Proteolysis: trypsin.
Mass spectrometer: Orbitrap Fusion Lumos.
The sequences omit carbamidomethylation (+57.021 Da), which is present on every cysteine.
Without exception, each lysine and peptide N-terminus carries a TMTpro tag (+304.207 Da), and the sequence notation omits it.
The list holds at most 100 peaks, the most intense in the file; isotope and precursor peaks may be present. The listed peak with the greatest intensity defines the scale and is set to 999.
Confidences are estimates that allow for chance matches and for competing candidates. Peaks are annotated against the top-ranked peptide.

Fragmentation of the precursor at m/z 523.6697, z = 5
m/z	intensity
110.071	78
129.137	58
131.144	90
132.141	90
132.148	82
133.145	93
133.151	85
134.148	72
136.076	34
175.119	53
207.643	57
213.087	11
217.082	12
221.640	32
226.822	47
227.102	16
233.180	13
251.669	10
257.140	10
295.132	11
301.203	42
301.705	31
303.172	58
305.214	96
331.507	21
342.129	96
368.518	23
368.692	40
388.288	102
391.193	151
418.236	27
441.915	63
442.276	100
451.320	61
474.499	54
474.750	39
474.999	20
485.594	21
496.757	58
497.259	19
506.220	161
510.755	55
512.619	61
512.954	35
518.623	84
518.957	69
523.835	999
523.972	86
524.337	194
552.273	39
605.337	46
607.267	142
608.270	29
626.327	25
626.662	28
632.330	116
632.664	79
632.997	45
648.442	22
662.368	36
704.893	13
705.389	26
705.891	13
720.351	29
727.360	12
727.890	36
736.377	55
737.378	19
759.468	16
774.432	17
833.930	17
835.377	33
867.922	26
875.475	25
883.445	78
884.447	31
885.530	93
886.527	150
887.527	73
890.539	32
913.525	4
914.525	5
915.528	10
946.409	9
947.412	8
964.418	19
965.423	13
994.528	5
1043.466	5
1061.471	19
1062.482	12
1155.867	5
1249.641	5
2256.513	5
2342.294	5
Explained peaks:
110.071: imm. H
129.137: reporter
131.144: reporter
132.141: reporter
132.148: reporter
133.145: reporter
133.151: reporter
134.148: reporter
136.076: imm. Y
175.119: y1
217.082: internal TD
221.640: b1^2
227.102: internal PE
295.132: y5-H2O^2
303.172: b2^2
305.214: cleaved tag
342.129: internal PED
368.692: b3^2
391.193: y3
442.276: b1
506.220: y4
510.755: b5^2
518.623: b7^3
518.957: b7^3 isotope
552.273: b6-H2O^2
605.337: b2
607.267: y5
608.270: y5 isotope
632.330: b10^3
632.664: b10^3 isotope
632.997: b10^3 2nd isotope
720.351: y6
736.377: b3
737.378: b3 isotope
774.432: internal KPED
835.377: y7
883.445: b4
884.447: b4 isotope
946.409: y8-H2O
947.412: y8-H2O isotope
964.418: y8
965.423: y8 isotope
1043.466: y9-H2O
1061.471: y9
1062.482: y9 isotope
Proposed peptides:
* HYMFHTKPEDLTDSER	99%
PTMs: only the fixed ones | Precursor error: -0.8 ppm | Backbone bonds with an ion: 13 of 15 | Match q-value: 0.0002 | Neutral mass: 2613.312 Da | Order taken from the database: T6-K7, S14-E15